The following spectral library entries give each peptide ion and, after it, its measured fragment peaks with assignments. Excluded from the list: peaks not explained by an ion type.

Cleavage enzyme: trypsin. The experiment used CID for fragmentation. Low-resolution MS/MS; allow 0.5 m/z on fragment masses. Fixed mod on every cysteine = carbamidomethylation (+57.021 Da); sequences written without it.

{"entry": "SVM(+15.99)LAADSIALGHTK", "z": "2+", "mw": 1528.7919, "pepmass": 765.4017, "peak_mz": [1012.5,672.5,941.5,1083.6,1013.5,626.3,826.5,442.3,1084.6,942.5,555.3,1196.7,518.2,500.2,1197.8,994.5,827.5,571.3,1065.5,334.2,627.3,923.5,589.2,957.5,1282.6,447.2,429.3,608.4,424.3,598.9,975.5,490.3,385.3,1088.5,886.5,976.5,1178.6,808.5,958.5,1283.6,686.4,556.4,904.5,316.2,519.3,1145.6], "intensity": [1.000,0.640,0.588,0.546,0.402,0.399,0.353,0.288,0.248,0.240,0.225,0.224,0.194,0.160,0.147,0.146,0.146,0.137,0.123,0.115,0.105,0.103,0.100,0.096,0.088,0.088,0.087,0.086,0.083,0.079,0.077,0.077,0.066,0.061,0.057,0.052,0.051,0.050,0.049,0.048,0.047,0.046,0.044,0.043,0.043,0.038], "label": ["y10","y13++","y9","y11","y10 isotope","y6","y8","y4","y11 isotope","y9 isotope","y5","y12","b5","b5-H2O","y12 isotope","y10-H2O","y8 isotope","b6-H2O","y11-H2O","b3","y6 isotope","y9-H2O","b6","b10-H2O","b13","b4","b4-H2O","y6-H2O","y4-H2O","y12++","b10","a5","y3","b11","b9-H2O","b10 isotope","y12-H2O","y8-H2O","b10-H2O isotope","b13 isotope","b7-H2O","y5 isotope","b9","b3-H2O","b5 isotope","b12"]}
Match confidence: 99%

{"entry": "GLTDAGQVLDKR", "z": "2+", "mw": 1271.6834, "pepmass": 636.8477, "peak_mz": [303.3,815.5,551.9,443.9,886.5,418.3,970.5,816.5,501.3,285.2,1001.5,758.5,887.5,458.2,742.5,1102.5,971.5,952.5,400.2,430.2,724.4,1002.5], "intensity": [1.000,0.811,0.739,0.557,0.428,0.370,0.343,0.299,0.245,0.219,0.211,0.168,0.144,0.140,0.138,0.135,0.127,0.122,0.119,0.098,0.081,0.078], "label": ["y2","y7","y10++","y8++","y8","y3","b10","y7 isotope","y9++","y2-H2O","y9","y6","y8 isotope","b5","b8","y10","b10 isotope","b10-H2O","y3-H2O","a5","b8-H2O","y9 isotope"]}
Match confidence: 99%

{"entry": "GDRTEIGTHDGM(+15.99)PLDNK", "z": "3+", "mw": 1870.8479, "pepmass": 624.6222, "peak_mz": [806.5,643.9,541.6,261.2,484.4,830.4,748.9,905.5,863.7,672.3,790.4,841.4,729.4,657.6,244.2,376.3], "intensity": [1.000,0.412,0.345,0.248,0.200,0.193,0.191,0.145,0.131,0.123,0.122,0.118,0.099,0.084,0.069,0.053], "label": ["b15++","b12++","b10++","y2","b9++","b8","b14++","y8","b16++","b6","y7","y15-H2O++","b7","y12++","y2-NH3","y3"]}
Match confidence: 99%

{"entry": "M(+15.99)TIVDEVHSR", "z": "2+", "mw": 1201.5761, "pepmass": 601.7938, "peak_mz": [841.5,742.4,627.4,954.6,842.5,399.3,362.2,743.4,249.1,344.3,955.5,443.2,461.4,262.2,941.5,628.4,823.5,609.4], "intensity": [1.000,0.795,0.333,0.291,0.275,0.269,0.262,0.248,0.186,0.116,0.111,0.103,0.096,0.095,0.084,0.075,0.071,0.069], "label": ["y7","y6","y5","y8","y7 isotope","y3","b3","y6 isotope","b2","b3-H2O","y8 isotope","b4-H2O","b4","y2","b8","y5 isotope","y7-H2O","y5-H2O"]}
Match confidence: 99%